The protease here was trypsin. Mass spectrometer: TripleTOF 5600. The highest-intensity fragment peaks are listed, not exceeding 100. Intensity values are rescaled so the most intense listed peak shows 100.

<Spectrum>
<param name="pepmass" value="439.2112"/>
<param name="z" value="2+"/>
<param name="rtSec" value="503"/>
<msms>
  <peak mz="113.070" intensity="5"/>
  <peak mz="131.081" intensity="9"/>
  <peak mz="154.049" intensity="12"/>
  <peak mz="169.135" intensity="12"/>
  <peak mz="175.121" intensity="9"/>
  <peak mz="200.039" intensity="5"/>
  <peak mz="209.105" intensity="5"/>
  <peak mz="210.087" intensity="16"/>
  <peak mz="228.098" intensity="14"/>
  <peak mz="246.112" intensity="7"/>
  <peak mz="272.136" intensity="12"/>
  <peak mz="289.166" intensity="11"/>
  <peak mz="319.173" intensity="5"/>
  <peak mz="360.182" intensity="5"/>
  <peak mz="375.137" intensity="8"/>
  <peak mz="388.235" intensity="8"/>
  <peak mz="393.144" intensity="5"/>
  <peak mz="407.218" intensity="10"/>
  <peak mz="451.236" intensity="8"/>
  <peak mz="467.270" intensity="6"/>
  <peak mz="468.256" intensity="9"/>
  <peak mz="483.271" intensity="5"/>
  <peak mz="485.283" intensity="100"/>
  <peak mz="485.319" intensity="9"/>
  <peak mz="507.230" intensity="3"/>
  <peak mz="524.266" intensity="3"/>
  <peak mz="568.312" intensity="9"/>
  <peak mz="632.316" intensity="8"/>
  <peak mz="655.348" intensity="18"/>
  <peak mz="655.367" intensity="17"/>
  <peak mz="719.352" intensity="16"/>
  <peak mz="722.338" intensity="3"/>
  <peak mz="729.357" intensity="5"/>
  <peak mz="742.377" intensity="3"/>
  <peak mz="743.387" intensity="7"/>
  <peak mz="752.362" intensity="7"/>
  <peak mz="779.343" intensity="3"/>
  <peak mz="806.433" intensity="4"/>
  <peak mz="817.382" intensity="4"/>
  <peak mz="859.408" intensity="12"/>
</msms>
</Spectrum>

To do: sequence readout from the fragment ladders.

From precursor m/z 439.2112 and charge 2+, the neutral mass comes to 876.408 Da.

y series, C-terminal residue first, counted from water plus a proton (19.018):
y1 175.121: +156.103 = R
y2 289.166: +114.045 = N
y3 388.235: +99.069 = V
y4 485.283: +97.048 = P
y5 632.316: +147.033 = M(+15.99)
y6 719.352: +87.036 = S
Last y ion to MH+: 158.06 = perhaps A + S, or G + T (order unknown)

b series, reading in from the N-terminus, initial value a proton (1.007):
b(n) 246.112: +245.105 = an unassigned stretch
b(n) 393.144: +147.032 = M(+15.99)

From these steps alone: [gap 158.06]SM[+15.9949]PVNR.

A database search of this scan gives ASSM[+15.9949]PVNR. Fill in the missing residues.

- AS: calculated 158.069, observed 158.06
Calculated mass 876.412 Da; observed 876.408 Da.

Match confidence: confident
Peaks accounted for:
- 175.121: y(1)
- 289.166: y(2)
- 388.235: y(3)
- 485.283: y(4)
- 632.316: y(5)
- 719.352: y(6)
- 360.182: y(6)²⁺
- 246.112: b(3)
- 393.144: b(4)
- 272.136: y(2)-NH3
- 468.256: y(4)-NH3
- 228.098: b(3)-H2O
- 375.137: b(4)-H2O
- 131.081: a(2)
- 407.218: p-CH4SO²⁺